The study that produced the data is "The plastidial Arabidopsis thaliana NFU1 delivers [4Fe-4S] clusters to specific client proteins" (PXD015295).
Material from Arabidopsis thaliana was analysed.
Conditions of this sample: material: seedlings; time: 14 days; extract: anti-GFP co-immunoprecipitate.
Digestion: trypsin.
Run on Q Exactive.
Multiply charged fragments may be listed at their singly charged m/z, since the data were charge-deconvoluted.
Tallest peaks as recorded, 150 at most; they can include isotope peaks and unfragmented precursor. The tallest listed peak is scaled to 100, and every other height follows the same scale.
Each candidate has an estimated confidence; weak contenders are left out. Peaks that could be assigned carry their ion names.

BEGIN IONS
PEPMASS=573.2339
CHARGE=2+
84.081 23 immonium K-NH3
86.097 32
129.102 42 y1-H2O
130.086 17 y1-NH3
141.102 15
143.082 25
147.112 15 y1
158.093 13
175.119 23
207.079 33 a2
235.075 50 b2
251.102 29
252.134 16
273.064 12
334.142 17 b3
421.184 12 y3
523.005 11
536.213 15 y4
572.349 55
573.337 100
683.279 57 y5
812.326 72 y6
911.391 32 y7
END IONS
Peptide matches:
1) M[Oxidation]SVEFDNC[Carbamidomethyl]K (almost certain)
PTMs: oxidation on M1 and carbamidomethylation on C8; Calculated monoisotopic mass: 1144.4529 Da; Precursor mass error: +0.3 ppm; Share of listed intensity explained: 54%; Backbone bonds with an ion: 6 of 8; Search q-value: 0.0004; Protein: Chaperonin 60 subunit beta 1, chloroplastic (CPN60B1, P21240); Measured neutral mass: 1144.453 Da